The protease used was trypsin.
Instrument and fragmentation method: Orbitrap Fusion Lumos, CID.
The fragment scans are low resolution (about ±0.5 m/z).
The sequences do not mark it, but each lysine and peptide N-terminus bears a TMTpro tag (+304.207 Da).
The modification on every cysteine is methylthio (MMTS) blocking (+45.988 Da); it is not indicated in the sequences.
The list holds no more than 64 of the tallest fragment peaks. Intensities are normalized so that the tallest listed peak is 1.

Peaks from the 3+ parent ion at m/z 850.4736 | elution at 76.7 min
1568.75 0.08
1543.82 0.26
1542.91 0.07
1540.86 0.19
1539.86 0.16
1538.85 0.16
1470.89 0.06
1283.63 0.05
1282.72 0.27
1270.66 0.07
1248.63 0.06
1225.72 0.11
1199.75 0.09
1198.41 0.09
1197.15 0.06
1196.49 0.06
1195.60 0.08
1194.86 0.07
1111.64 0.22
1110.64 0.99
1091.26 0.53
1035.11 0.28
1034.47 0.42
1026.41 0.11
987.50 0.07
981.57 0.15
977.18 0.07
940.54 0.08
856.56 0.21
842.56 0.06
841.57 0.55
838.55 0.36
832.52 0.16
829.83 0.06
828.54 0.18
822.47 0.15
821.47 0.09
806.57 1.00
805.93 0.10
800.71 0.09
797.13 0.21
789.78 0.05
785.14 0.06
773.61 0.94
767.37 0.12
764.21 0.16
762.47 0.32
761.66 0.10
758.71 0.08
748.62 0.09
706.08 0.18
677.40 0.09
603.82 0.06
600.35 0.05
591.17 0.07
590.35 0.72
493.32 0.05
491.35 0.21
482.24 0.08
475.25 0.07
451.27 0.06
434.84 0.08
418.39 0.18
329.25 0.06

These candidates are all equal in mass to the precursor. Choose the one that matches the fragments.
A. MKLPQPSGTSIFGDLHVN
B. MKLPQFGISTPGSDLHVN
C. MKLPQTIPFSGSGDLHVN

Candidate B, MKLPQFGISTPGSDLHVN.

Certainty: 0.99
Explained peaks: {"b2++": 434.84, "y4": 482.24, "b3++": 491.35, "b5++": 603.82, "b6++": 677.40, "b7++": 706.08, "b8++": 762.47, "b16+++": 773.61, "y15++": 785.14, "b9-H2O++": 797.13, "b9++": 805.93, "y8-NH3": 821.47, "y16-H2O++": 832.52, "y8": 838.55, "y16++": 841.57, "b10++": 856.56, "b13++": 977.18, "b3": 981.57, "y10": 1026.41, "b14++": 1034.47, "b15++": 1091.26, "y15": 1568.75}